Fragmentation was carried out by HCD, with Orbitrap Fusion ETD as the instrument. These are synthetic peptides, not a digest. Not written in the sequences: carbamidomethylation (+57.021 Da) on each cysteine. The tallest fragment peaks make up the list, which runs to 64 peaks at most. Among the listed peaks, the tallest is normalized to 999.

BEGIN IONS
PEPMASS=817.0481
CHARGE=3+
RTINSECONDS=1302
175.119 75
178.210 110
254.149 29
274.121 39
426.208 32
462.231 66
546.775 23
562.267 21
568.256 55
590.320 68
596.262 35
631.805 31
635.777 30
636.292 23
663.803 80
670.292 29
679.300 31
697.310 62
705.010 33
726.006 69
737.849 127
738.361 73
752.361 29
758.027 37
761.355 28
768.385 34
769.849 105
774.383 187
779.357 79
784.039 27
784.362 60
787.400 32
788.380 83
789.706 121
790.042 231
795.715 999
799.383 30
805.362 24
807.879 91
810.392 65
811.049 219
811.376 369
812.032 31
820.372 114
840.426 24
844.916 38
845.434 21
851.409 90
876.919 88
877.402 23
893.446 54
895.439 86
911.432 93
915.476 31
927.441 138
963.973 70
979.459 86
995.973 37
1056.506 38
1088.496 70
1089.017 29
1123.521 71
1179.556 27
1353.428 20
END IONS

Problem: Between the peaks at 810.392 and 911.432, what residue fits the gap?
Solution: The gap comes to 101.040. The residue that fits is threonine (T), residue mass 101.048.

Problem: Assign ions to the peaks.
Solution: y1 at 175.119; b2 at 274.121; y7++ at 426.208; y4 at 462.231; y9++ at 546.775; b10++ at 562.267; y5 at 590.320; b5 at 596.262; y11-CH4SO++ at 631.805; b11++ at 635.777; y11++ at 663.803; b12-H2O++ at 670.292; b12++ at 679.300; b6 at 697.310; y19+++ at 726.006; y13-CH4SO++ at 737.849; y13-CH4SO++ isotope at 738.361; y13-NH3++ at 761.355; y13++ at 769.849; y20+++ at 779.357; y7-CH4SO at 787.400; y14-CH4SO++ at 788.380; parent-CH4SO+++ at 795.715; b7 at 810.392; parent-H2O+++ at 811.049; parent-NH3+++ at 811.376; y14++ at 820.372; y15-CH4SO++ at 844.916; y7 at 851.409; y15++ at 876.919; b8-H2O at 893.446; y16-CH4SO++ at 895.439; b8 at 911.432; y8-CH4SO at 915.476; y16++ at 927.441; y17-CH4SO++ at 963.973; y8 at 979.459; y17++ at 995.973; y19-CH4SO++ at 1056.506; y19++ at 1088.496; b10 at 1123.521; y10 at 1179.556

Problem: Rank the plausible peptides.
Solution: LCANHTITPDM(+15.99)SLQNM(+15.99)KGTER
ID confidence: very strong
Alternatives: none in contention